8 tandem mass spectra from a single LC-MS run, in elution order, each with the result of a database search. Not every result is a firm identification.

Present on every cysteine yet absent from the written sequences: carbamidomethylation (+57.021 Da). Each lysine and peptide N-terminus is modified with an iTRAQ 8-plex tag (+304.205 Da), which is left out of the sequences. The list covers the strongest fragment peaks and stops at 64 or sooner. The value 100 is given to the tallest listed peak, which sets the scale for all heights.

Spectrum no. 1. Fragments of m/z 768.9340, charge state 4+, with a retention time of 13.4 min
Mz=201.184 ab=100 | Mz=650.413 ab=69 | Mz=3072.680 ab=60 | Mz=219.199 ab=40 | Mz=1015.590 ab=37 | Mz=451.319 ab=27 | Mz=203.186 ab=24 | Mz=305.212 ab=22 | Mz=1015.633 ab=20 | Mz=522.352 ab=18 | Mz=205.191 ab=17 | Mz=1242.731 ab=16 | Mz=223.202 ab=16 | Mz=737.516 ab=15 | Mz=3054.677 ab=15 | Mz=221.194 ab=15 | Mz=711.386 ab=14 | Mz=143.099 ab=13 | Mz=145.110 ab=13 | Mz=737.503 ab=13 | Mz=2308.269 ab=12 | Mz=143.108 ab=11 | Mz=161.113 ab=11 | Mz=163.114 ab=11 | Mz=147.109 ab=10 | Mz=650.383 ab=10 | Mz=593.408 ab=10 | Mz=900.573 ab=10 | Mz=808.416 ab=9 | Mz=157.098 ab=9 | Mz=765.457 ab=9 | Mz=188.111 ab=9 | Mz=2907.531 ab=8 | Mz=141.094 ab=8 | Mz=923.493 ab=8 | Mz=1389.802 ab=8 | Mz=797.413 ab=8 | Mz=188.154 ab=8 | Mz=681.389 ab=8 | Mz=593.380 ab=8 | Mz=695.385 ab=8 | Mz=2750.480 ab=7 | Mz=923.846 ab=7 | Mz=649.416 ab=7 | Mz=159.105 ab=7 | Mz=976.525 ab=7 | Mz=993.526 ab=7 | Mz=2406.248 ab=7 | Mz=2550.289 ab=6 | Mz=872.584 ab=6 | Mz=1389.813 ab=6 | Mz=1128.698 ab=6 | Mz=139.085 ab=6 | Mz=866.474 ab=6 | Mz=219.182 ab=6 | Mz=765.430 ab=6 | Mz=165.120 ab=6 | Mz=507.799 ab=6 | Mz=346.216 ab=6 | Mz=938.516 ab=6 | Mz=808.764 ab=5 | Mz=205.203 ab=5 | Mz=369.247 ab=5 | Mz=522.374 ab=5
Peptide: KYDLNFKEENNN[+0.9840]GAAK
Estimated probability: 0.98
Error: +3.5 ppm; Backbone bonds with an ion: 11 of 15
Fragment ions:
- y4, 650.41
- b3, 1015.59
- y1, 451.32
- tag ion, 305.21
- y2, 522.35
- b5, 1242.73
- b1, 737.52
- b11, 2308.27
- b2, 900.57
- b6, 1389.80
- y7, 993.53
- b12-NH3, 2406.25
- a2, 872.58
- b4, 1128.70
- y5, 765.43

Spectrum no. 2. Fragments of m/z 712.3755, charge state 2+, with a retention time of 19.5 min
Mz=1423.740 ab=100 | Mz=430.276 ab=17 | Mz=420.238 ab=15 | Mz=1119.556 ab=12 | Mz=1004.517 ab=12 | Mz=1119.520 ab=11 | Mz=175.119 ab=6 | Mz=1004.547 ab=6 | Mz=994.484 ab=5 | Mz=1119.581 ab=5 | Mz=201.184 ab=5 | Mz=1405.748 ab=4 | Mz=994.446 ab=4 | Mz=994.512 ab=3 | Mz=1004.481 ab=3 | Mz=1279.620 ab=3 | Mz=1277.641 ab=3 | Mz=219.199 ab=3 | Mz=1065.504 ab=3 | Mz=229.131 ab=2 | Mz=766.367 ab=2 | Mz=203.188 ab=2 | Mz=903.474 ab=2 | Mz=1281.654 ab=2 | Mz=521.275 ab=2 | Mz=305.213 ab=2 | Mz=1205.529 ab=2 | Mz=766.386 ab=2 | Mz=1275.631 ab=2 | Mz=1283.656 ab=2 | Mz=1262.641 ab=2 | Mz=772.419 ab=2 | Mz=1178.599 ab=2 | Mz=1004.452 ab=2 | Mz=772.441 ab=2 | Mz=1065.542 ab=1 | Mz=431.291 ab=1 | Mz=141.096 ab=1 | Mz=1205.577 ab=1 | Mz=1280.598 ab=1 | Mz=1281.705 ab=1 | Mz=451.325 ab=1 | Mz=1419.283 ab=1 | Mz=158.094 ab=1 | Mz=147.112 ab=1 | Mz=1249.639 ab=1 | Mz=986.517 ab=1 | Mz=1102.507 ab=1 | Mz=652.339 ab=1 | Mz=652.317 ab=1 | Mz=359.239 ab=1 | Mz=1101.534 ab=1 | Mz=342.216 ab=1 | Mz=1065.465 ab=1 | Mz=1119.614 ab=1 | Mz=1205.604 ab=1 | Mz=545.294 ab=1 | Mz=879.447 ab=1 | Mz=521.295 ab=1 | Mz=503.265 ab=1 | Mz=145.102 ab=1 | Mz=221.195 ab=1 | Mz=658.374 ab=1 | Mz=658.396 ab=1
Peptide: DTMNIN[+0.9840]ALAR
Estimated probability: 0.99
Error: -5.6 ppm; Backbone bonds with an ion: 9 of 9
Fragment ions:
- precursor, 1423.74
- y4, 430.28
- b1, 420.24
- y9, 1004.52
- y1, 175.12
- b6, 994.48
- b7, 1065.50
- y2-NH3, 229.13
- b4, 766.37
- y8, 903.47
- tag ion, 305.21
- b8, 1178.60
- y7, 772.44
- y1-NH3, 158.09
- b9, 1249.64
- y9-H2O, 986.52
- b3, 652.32
- y3, 359.24
- y3-NH3, 342.22
- y5, 545.29
- b5, 879.45
- b2, 521.30
- y6, 658.40

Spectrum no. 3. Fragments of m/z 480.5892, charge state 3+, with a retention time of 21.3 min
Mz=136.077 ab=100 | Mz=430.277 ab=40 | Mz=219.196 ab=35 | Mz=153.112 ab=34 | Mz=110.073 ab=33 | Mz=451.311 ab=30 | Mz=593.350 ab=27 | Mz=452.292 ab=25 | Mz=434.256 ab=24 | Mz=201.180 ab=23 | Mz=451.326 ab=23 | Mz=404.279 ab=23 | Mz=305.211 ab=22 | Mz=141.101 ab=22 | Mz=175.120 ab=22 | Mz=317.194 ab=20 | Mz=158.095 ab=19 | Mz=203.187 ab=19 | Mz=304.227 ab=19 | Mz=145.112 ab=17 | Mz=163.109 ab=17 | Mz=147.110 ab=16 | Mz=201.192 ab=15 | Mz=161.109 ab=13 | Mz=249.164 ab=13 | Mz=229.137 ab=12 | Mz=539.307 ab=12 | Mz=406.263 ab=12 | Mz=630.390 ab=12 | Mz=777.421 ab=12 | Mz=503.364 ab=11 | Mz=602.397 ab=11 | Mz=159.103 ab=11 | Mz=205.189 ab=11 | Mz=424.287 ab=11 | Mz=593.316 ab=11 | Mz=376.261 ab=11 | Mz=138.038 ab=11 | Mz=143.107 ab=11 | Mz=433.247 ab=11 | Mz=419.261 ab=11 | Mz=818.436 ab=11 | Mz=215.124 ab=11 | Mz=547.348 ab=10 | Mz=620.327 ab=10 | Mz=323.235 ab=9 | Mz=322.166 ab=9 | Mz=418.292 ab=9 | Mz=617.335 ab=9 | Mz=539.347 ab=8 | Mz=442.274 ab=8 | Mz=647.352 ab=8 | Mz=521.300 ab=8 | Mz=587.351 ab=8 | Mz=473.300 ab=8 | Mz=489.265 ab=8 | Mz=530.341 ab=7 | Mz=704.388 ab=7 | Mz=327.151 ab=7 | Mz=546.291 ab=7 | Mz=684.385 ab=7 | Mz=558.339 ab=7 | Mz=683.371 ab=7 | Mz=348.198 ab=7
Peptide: FSSGYYLAAR picked at isotope +1
Estimated probability: 0.99
Backbone bonds with an ion: 6 of 9
Fragment ions:
- immonium Y, 136.08
- y4, 430.28
- y5, 593.35
- tag ion, 305.21
- y1, 175.12
- y3, 317.19
- y1-NH3, 158.10
- b2, 539.31
- y3++, 159.10
- a1, 424.29
- b2-H2O, 521.30
- b4, 683.37

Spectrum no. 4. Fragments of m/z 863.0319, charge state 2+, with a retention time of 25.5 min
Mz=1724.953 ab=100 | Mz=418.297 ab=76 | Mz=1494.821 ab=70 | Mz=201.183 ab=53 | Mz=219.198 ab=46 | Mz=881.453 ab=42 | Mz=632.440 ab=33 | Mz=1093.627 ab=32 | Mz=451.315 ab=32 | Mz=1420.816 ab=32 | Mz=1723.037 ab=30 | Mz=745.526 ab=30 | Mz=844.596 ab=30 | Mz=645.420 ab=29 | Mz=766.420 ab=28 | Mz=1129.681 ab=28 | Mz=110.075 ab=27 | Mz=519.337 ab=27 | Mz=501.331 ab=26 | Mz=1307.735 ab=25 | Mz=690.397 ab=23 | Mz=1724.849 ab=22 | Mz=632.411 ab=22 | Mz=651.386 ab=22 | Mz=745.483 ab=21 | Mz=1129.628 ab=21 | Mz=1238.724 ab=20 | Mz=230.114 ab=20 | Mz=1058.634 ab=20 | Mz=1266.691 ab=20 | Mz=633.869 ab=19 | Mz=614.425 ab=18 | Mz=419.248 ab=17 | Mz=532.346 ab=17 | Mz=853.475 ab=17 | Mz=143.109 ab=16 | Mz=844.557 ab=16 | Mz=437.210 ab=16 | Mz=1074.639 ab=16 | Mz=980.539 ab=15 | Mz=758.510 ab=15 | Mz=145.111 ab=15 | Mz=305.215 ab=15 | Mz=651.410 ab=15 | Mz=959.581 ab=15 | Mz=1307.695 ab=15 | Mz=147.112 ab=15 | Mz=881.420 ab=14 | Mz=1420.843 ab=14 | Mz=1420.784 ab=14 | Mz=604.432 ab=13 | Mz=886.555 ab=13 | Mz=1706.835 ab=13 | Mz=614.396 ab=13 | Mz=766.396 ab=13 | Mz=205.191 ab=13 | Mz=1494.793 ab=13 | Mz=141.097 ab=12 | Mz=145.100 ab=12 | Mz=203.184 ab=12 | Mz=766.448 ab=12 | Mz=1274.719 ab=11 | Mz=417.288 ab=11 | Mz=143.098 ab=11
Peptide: ITILVN[+0.9840]DAEK
Estimated probability: 0.90
Error: +18.0 ppm; Backbone bonds with an ion: 8 of 9
Fragment ions:
- b1, 418.30
- y5, 881.45
- b3, 632.44
- y1, 451.32
- b4, 745.53
- b5, 844.60
- y4, 766.42
- b2, 519.34
- b2-H2O, 501.33
- y9, 1307.74
- y3, 651.39
- b3-H2O, 614.43
- b7, 1074.64
- y6, 980.54
- tag ion, 305.22
- a3, 604.43
- b9, 1274.72

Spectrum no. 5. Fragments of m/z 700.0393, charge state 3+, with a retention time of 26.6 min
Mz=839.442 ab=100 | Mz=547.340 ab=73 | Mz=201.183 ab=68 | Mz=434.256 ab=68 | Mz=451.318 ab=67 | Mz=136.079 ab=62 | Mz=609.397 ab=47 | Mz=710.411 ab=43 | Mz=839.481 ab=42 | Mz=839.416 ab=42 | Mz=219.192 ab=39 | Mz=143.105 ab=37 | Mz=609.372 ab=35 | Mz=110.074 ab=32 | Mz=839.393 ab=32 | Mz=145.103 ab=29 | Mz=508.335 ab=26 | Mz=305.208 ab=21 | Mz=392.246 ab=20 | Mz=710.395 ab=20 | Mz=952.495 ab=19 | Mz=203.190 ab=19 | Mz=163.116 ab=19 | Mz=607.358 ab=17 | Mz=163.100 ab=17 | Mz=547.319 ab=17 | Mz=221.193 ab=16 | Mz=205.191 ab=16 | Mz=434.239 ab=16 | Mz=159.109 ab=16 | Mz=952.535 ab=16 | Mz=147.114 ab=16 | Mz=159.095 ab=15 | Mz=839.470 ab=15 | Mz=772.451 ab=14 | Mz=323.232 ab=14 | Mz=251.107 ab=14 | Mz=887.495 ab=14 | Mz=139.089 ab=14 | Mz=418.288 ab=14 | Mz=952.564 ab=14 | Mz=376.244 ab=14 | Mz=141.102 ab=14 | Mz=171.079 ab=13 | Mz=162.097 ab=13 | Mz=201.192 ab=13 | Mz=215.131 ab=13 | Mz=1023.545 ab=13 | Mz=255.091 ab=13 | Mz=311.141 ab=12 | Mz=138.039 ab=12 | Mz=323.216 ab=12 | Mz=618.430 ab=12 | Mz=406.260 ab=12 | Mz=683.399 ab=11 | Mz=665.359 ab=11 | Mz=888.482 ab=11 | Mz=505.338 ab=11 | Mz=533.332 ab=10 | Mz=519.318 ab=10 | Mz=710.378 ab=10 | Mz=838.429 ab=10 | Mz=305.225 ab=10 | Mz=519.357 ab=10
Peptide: ELYEIASTN[+0.9840]YTGK
Estimated probability: 0.50
Alternatives: ELYEIASTNYTGK picked at isotope +1 (prob. 0.45)
Fragment ions, assuming the first:
- b4, 839.44
- b2, 547.34
- b1, 434.26
- y1, 451.32
- y3, 609.40
- y2, 508.34
- b3, 710.40
- b5, 952.54
- y4, 772.45
- y5, 887.50
- a1, 406.26

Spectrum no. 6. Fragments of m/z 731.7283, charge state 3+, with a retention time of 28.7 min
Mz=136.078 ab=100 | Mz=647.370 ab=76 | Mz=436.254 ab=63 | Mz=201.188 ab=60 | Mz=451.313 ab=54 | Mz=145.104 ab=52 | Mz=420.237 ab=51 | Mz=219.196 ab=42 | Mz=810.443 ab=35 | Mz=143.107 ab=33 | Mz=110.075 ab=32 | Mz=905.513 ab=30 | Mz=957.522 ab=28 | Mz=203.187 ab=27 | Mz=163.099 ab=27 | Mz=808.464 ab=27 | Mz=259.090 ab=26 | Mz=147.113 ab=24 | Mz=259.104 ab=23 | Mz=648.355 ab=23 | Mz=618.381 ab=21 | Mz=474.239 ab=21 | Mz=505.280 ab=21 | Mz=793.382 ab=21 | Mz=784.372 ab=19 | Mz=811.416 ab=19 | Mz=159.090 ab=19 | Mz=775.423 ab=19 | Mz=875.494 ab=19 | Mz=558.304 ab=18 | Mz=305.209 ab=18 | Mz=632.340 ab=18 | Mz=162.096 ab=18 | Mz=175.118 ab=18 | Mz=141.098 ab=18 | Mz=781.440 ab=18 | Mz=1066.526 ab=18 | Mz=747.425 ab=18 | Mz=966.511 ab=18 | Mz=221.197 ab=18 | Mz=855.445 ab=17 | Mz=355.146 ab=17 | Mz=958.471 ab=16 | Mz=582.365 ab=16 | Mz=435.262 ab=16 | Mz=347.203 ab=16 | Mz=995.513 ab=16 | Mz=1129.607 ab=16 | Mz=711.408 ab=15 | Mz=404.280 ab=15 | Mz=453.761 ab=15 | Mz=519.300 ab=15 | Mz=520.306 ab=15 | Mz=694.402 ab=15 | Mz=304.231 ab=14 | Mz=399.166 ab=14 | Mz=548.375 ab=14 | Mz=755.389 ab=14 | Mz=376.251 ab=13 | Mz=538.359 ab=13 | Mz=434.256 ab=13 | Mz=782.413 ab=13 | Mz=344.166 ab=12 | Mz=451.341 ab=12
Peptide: DVQYFVETPPEMK picked at isotope +2
Estimated probability: 0.99
Backbone bonds with an ion: 10 of 12
Fragment ions:
- immonium Y, 136.08
- b3, 647.37
- y1, 451.31
- b1, 420.24
- b4, 810.44
- y5, 905.51
- b5, 957.52
- y4, 808.46
- y2, 582.37
- y3-H2O++, 347.20
- y3, 711.41
- b2, 519.30
- b2 isotope, 520.31

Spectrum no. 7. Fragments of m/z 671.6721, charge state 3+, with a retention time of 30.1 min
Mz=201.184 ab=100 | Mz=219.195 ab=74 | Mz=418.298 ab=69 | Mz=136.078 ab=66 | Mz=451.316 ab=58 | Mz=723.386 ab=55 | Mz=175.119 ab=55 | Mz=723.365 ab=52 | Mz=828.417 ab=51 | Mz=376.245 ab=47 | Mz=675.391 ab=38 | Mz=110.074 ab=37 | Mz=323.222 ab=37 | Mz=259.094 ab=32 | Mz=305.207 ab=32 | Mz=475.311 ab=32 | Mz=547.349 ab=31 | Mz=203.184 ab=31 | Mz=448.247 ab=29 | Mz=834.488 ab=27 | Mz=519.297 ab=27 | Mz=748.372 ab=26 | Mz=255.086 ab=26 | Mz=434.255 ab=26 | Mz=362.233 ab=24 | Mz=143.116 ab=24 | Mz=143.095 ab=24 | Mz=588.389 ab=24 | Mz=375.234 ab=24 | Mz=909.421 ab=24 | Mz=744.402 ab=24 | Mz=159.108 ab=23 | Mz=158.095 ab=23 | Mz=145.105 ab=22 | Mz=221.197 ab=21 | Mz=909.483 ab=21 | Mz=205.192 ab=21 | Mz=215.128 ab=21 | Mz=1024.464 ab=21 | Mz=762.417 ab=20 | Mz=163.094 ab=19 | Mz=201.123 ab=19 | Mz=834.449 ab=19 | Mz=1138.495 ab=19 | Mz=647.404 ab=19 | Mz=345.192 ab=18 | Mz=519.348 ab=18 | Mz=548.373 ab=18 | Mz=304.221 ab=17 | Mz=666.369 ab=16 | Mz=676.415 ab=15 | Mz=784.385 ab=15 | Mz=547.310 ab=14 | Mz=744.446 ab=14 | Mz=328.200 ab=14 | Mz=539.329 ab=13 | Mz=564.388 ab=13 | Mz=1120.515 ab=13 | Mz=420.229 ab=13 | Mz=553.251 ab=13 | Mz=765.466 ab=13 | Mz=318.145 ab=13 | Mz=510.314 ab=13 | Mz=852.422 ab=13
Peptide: LEQSLNN[+0.9840]GEGFASSVR
Estimated probability: 0.85
Alternatives: LEQSLN[+0.9840]NGEGFASSVR (prob. 0.05)
Error: -8.6 ppm; Backbone bonds with an ion: 12 of 15
Fragment ions, assuming the first:
- b1, 418.30
- y7, 723.39
- y1, 175.12
- b3, 675.39
- b2, 547.35
- y4, 448.25
- y5, 519.30
- y1-NH3, 158.10
- y10, 1024.46
- b4, 762.42
- y11, 1138.50
- a3, 647.40
- a2, 519.35
- y6, 666.37
- y11-H2O, 1120.52
- y8, 852.42

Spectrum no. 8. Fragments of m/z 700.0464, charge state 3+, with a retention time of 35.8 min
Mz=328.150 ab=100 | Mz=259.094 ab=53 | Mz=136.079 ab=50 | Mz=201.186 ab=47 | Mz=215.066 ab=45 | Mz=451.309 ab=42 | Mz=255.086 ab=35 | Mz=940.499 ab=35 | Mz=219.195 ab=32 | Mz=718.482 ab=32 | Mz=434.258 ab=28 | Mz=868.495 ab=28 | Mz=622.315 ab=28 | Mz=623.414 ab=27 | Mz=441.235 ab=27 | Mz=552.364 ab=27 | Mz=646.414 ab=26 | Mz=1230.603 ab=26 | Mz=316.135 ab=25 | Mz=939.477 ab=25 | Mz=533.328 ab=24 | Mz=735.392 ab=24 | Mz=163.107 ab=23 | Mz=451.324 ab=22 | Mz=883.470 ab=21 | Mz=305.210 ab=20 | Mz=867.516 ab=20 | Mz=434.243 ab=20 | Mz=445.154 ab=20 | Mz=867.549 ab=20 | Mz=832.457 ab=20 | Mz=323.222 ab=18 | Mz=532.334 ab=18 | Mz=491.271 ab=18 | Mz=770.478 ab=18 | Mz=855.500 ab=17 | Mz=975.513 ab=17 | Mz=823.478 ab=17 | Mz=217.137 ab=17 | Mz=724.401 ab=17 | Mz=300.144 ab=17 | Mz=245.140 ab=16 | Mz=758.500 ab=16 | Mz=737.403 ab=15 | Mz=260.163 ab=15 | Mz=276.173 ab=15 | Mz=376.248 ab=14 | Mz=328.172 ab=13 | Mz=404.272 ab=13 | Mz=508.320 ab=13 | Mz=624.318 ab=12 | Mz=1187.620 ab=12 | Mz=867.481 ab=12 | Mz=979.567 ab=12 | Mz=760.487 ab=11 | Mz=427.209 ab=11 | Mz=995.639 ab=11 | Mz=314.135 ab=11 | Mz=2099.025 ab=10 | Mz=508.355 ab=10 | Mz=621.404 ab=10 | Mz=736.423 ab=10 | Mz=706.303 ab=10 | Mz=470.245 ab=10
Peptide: GEMIFGYQPFATK picked at isotope +1
Estimated probability: 0.65
Alternatives: GEMLFGYQPFATK picked at isotope +1 (prob. 0.30)
Fragment ions, assuming the first:
- immonium Y, 136.08
- y5++, 434.26
- b3, 622.32
- y3, 623.41
- y2, 552.36
- b8, 1230.60
- b6, 939.48
- b4, 735.39
- y1, 451.32
- tag ion, 305.21
- y5, 867.52
- b2, 491.27
- y4, 770.48

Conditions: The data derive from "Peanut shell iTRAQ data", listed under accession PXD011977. Species of origin: Arachis hypogaea. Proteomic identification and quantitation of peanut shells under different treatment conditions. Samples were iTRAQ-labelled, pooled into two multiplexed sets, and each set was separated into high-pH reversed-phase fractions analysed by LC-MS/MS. Experimental condition: run type: fraction series; material: shell; extract: high-pH reversed-phase peptide fraction; itraq channels: mixed treatment conditions. Proteins were subjected to digestion with trypsin. Measured on TripleTOF 5600.